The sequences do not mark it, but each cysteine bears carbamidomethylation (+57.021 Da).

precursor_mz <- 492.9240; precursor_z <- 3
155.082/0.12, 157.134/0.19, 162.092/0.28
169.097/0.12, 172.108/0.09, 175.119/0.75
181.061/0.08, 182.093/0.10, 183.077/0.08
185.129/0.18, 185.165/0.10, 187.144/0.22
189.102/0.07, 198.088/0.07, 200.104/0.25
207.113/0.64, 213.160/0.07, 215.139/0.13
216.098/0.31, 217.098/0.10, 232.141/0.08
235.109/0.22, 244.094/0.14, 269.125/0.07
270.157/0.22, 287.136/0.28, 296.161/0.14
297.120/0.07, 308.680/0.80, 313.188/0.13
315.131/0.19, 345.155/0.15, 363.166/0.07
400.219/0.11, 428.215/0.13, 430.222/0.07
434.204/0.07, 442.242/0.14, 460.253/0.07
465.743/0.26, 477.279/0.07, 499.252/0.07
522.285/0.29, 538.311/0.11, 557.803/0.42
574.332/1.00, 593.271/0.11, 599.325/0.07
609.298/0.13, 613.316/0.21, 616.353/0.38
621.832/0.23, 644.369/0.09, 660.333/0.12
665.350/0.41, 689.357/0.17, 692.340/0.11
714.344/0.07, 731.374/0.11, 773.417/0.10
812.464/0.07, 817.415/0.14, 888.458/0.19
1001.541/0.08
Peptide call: FSQALAQDP[Oxidation]ATRR
Reliability: 0.70
Measured neutral mass: 1475.750 Da
Peak identities: y5++ (308.680) | y1 (175.119) | a2 (207.113) | y10++ (557.803) | y12++ (665.350) | y5 (616.353) | int(SQ) (216.098) | y9++ (522.285) | int(SQA) (287.136) | y8++ (465.743) | int(QA) (200.104) | y11++ (621.832) | b2 (235.109) | y11-NH3++ (613.316) | int(AQD) (315.131) | int(AL-CO) (157.134) | int(AL) (185.129) | b3-H2O (345.155) | int(P[Oxidation]ATR) (442.242) | int(QD) (244.094) | int(QAL) (313.188) | int(LAQD) (428.215) | int(SQAL) (400.219) | y6 (731.374) | b2-H2O (217.098) | int(QA-CO) (172.108) | b3 (363.166) | b4 (434.204) | int(SQ-H2O) (198.088) | y5-NH3 (599.325) | int(SQA-H2O) (269.125) | y7++ (430.222) | y6-NH3 (714.344)

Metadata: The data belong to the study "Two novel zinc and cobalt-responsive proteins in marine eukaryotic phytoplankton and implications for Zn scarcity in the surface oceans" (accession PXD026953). Experimental condition: organism: Thalassiosira pseudonana; strain: CCMP1335; material: whole cells; treatment: cobalt added (no zinc); time: log phase; medium: EDTA-buffered trace metal seawater medium. The protease used was trypsin. Acquired on Q Exactive.